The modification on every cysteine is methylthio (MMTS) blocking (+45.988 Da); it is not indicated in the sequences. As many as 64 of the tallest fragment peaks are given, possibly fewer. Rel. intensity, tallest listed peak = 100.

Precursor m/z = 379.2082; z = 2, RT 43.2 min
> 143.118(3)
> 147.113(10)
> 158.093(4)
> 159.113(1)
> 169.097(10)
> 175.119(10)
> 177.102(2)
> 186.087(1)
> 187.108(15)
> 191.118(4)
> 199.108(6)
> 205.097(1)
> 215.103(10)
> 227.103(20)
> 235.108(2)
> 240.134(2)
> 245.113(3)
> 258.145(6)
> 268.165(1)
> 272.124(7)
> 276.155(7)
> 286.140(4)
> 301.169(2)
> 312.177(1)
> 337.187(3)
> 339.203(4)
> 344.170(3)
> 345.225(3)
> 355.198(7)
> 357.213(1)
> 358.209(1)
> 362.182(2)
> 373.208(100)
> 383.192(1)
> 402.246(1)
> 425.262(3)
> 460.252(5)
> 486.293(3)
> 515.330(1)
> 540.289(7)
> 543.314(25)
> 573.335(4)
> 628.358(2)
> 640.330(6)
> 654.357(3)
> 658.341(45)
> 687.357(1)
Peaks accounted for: 147.11 -> y1, 276.16 -> y2, 373.21 -> y3, 486.29 -> y4, 543.31 -> y5, 658.34 -> y6, 215.10 -> b2, 272.12 -> b3, 258.15 -> y2-H2O, 355.20 -> y3-H2O, 640.33 -> y6-H2O, 187.11 -> a2, 199.11 -> internal PE-CO, 227.10 -> internal PE, 268.17 -> internal GLP, 286.14 -> internal DGL, 383.19 -> internal DGLP
Interpretation: VDGLPEK
Probability correct: 99%
Monoisotopic mass: 756.4018 Da; Explained intensity: 75%; Backbone bonds with an ion: 6 of 6; Taxon: Mus musculus; Observed mass: 756.402 Da; Order not shown by the fragments: none

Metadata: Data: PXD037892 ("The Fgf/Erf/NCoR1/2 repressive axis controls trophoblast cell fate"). Source organism: Mus musculus. Protease for the digest: trypsin. The method of fragmentation was HCD.